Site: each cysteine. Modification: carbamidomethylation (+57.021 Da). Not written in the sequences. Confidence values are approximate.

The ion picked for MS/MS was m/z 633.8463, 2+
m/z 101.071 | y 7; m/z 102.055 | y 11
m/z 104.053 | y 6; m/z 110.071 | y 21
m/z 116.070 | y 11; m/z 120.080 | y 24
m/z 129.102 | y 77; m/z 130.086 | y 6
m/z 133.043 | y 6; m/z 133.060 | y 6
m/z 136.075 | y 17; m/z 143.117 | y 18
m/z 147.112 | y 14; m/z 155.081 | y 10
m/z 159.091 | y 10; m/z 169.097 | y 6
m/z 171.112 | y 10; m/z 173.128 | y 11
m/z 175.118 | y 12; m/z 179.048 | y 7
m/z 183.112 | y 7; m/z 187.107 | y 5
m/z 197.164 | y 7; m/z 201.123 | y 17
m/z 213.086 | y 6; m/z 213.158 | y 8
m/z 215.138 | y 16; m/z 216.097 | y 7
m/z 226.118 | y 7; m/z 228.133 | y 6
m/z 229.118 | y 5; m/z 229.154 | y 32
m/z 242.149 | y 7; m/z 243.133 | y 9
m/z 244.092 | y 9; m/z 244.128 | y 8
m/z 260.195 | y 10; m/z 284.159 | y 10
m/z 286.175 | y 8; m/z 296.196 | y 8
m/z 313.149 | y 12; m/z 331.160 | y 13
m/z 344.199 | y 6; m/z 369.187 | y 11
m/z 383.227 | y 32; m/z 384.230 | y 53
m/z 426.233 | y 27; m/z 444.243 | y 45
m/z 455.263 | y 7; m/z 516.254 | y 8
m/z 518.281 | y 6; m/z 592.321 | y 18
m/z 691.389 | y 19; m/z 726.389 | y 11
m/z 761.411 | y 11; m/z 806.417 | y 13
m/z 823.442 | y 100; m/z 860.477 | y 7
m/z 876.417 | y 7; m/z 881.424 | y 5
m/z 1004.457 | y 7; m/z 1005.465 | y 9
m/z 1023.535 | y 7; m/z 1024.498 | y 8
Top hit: SDKLPPIFHVN
Chance of being right: 99%
Alternative assignments: none
Share of listed intensity explained: 37%
Stretches of unproven order: S1-K3, P6-I7
Matched peaks:
m/z 101.071 | y 7 | annotation n/a; m/z 102.055 | y 11 | annotation n/a
m/z 104.053 | y 6 | annotation n/a; m/z 110.071 | y 21 | annotation imm(H)
m/z 116.070 | y 11 | annotation n/a; m/z 120.080 | y 24 | annotation imm(F)
m/z 129.102 | y 77 | annotation n/a; m/z 130.086 | y 6 | annotation n/a
m/z 133.043 | y 6 | annotation n/a; m/z 133.060 | y 6 | annotation y1
m/z 136.075 | y 17 | annotation n/a; m/z 143.117 | y 18 | annotation n/a
m/z 147.112 | y 14 | annotation n/a; m/z 155.081 | y 10 | annotation n/a
m/z 159.091 | y 10 | annotation n/a; m/z 169.097 | y 6 | annotation n/a
m/z 171.112 | y 10 | annotation n/a; m/z 173.128 | y 11 | annotation n/a
m/z 175.118 | y 12 | annotation n/a; m/z 179.048 | y 7 | annotation n/a
m/z 183.112 | y 7 | annotation n/a; m/z 187.107 | y 5 | annotation n/a
m/z 197.164 | y 7 | annotation n/a; m/z 201.123 | y 17 | annotation n/a
m/z 213.086 | y 6 | annotation n/a; m/z 213.158 | y 8 | annotation n/a
m/z 215.138 | y 16 | annotation n/a; m/z 216.097 | y 7 | annotation n/a
m/z 226.118 | y 7 | annotation n/a; m/z 228.133 | y 6 | annotation n/a
m/z 229.118 | y 5 | annotation n/a; m/z 229.154 | y 32 | annotation n/a
m/z 242.149 | y 7 | annotation n/a; m/z 243.133 | y 9 | annotation n/a
m/z 244.092 | y 9 | annotation n/a; m/z 244.128 | y 8 | annotation n/a
m/z 260.195 | y 10 | annotation n/a; m/z 284.159 | y 10 | annotation n/a
m/z 286.175 | y 8 | annotation n/a; m/z 296.196 | y 8 | annotation n/a
m/z 313.149 | y 12 | annotation b3-H2O; m/z 331.160 | y 13 | annotation b3
m/z 344.199 | y 6 | annotation n/a; m/z 369.187 | y 11 | annotation y3
m/z 383.227 | y 32 | annotation n/a; m/z 384.230 | y 53 | annotation n/a
m/z 426.233 | y 27 | annotation b4-H2O; m/z 444.243 | y 45 | annotation b4
m/z 455.263 | y 7 | annotation int. PPIF; m/z 516.254 | y 8 | annotation y4
m/z 518.281 | y 6 | annotation b9^2+; m/z 592.321 | y 18 | annotation int. PPIFH
m/z 691.389 | y 19 | annotation int. PPIFHV; m/z 726.389 | y 11 | annotation y6
m/z 761.411 | y 11 | annotation n/a; m/z 806.417 | y 13 | annotation y7-NH3
m/z 823.442 | y 100 | annotation y7; m/z 860.477 | y 7 | annotation n/a
m/z 876.417 | y 7 | annotation n/a; m/z 881.424 | y 5 | annotation n/a
m/z 1004.457 | y 7 | annotation n/a; m/z 1005.465 | y 9 | annotation n/a
m/z 1023.535 | y 7 | annotation n/a; m/z 1024.498 | y 8 | annotation n/a

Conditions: Sample from Actinia fragacea. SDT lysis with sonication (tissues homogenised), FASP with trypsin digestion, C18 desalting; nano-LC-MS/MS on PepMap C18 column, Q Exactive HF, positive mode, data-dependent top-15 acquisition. The sample: extract: SDT buffer protein extract, trypsin digest. Digestion protease: trypsin. Spectrometer: Q Exactive HF.